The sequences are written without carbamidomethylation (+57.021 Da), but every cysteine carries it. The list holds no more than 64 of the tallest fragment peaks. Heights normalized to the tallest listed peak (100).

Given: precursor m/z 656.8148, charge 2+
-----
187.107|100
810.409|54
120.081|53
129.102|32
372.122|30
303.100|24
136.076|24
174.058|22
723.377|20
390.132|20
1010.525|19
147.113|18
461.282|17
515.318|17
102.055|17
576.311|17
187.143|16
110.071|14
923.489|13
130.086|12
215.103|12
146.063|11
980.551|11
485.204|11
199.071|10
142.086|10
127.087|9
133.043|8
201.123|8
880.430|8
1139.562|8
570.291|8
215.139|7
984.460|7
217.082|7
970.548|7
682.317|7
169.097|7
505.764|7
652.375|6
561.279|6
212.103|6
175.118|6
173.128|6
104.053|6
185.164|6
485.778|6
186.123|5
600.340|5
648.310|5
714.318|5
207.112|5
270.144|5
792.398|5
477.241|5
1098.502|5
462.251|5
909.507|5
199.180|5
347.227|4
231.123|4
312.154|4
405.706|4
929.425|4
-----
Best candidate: [Acetyl]-MESLSFDASRK
How sure: 0.99
Mods: acetylation on the N-terminus
Chemical formula: C55H89N15O20S
Precursor error: +1.6 ppm
Intensity explained: 57%
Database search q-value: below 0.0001
Protein match: Enoyl reductase (ER) domain-containing protein (100120535, A0A7M7QYC9)
Residues: 1-11
Precursor neutral mass: 1311.615 Da
Residues the ladder does not order: A8-R10
Assignments:
- y1 +K, 147.113
- y4 +ASR, 461.282
- y5 +D, 576.311
- y6 +F, 723.377
- y7 +S, 810.409
- y7++, 405.706
- y8 +L, 923.489
- y8++, 462.251
- y9 +S, 1010.525
- y9++, 505.764
- y10 +E, 1139.562
- y10++, 570.291
- b1 +[Acetyl]-M, 174.058
- b2 +E, 303.100
- b3 +S, 390.132
- y1-H2O, 129.102
- y1-NH3, 130.086
- y7-H2O, 792.398
- y10-H2O++, 561.279
- b3-H2O, 372.122
- b4-H2O, 485.204
- a1, 146.063
- SL-CO internal, 173.128
- ES-H2O internal, 199.071
- SL internal, 201.123
- ES internal, 217.082
- Imm-E, 102.055
- Imm-M, 104.053
- Imm-F, 120.081

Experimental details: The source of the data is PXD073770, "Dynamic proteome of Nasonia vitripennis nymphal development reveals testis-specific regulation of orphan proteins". Species: Nasonia vitripennis. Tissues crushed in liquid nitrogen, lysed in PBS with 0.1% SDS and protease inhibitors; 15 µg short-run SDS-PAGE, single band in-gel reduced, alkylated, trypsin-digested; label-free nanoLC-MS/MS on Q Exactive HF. For digestion, trypsin was used. Data acquired on Q Exactive HF.